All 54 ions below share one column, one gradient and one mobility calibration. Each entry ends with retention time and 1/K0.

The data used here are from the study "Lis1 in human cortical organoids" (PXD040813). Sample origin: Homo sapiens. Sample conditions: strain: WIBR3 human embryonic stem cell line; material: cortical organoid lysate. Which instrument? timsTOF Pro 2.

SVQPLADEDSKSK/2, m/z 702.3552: 9.8 min, 1/K0 0.978
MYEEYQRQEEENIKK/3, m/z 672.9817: 20.0 min, 1/K0 0.857
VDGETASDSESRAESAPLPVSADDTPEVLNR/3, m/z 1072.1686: 52.6 min, 1/K0 1.010
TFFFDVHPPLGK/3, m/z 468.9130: 61.8 min, 1/K0 0.735
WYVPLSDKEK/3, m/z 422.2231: 37.4 min, 1/K0 0.726
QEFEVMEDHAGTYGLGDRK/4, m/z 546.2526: 40.6 min, 1/K0 0.814
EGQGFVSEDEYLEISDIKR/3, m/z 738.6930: 57.0 min, 1/K0 0.944
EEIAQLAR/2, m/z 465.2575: 23.5 min, 1/K0 0.798
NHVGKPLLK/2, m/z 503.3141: 6.9 min, 1/K0 0.831
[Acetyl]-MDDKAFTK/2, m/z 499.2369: 25.1 min, 1/K0 0.808
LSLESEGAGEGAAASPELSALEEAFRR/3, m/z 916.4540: 72.9 min, 1/K0 1.029
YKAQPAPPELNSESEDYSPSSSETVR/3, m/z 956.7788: 39.1 min, 1/K0 0.960
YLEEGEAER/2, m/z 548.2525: 13.6 min, 1/K0 0.843
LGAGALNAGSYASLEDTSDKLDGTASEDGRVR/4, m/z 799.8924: 52.1 min, 1/K0 0.992
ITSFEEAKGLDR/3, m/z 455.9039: 27.2 min, 1/K0 0.756
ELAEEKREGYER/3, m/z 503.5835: 7.8 min, 1/K0 0.780
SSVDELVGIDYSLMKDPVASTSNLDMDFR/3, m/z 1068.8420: 89.2 min, 1/K0 1.067
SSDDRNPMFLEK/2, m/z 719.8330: 27.8 min, 1/K0 0.940
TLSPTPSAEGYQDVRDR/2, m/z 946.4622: 28.9 min, 1/K0 1.085
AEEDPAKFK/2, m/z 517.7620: 9.3 min, 1/K0 0.842
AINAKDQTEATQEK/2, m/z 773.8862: 7.0 min, 1/K0 0.997
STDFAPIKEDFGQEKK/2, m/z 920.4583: 34.0 min, 1/K0 1.068
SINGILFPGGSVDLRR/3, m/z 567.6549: 58.1 min, 1/K0 0.830
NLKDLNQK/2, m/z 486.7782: 5.4 min, 1/K0 0.798
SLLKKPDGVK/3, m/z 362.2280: 11.3 min, 1/K0 0.699
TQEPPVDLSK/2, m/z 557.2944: 24.5 min, 1/K0 0.847
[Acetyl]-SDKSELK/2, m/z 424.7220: 4.2 min, 1/K0 0.749
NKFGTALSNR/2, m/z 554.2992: 11.4 min, 1/K0 0.859
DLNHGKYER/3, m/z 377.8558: 3.6 min, 1/K0 0.705
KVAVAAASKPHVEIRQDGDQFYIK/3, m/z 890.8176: 44.3 min, 1/K0 1.061
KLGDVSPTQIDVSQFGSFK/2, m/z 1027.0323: 60.2 min, 1/K0 1.149
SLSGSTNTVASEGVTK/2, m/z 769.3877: 22.1 min, 1/K0 0.972
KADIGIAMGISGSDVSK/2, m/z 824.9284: 42.5 min, 1/K0 1.017
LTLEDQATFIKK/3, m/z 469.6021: 40.7 min, 1/K0 0.737
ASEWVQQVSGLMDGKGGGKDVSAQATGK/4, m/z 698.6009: 51.4 min, 1/K0 0.924
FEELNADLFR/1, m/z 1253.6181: 58.4 min, 1/K0 1.530
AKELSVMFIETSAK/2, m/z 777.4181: 49.0 min, 1/K0 1.020
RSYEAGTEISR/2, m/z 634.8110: 10.6 min, 1/K0 0.898
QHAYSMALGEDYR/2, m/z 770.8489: 31.8 min, 1/K0 0.984
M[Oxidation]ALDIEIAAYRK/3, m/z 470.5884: 43.2 min, 1/K0 0.787
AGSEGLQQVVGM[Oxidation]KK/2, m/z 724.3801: 18.3 min, 1/K0 0.975
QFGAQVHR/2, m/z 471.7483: 7.9 min, 1/K0 0.788
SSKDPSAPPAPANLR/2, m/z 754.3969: 19.0 min, 1/K0 0.955
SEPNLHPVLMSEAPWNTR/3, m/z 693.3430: 56.5 min, 1/K0 0.886
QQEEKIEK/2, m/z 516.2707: 0.1 min, 1/K0 0.827
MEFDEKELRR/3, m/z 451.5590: 22.9 min, 1/K0 0.710
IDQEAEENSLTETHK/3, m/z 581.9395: 19.2 min, 1/K0 0.847
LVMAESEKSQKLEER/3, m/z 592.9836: 16.4 min, 1/K0 0.857
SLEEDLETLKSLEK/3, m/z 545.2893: 60.7 min, 1/K0 0.809
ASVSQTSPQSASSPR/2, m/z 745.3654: 10.4 min, 1/K0 0.945
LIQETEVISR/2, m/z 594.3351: 33.1 min, 1/K0 0.882
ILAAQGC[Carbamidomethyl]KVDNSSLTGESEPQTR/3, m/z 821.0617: 26.1 min, 1/K0 0.928
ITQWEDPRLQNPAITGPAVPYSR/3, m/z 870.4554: 57.2 min, 1/K0 0.926
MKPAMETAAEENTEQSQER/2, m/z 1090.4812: 19.3 min, 1/K0 1.125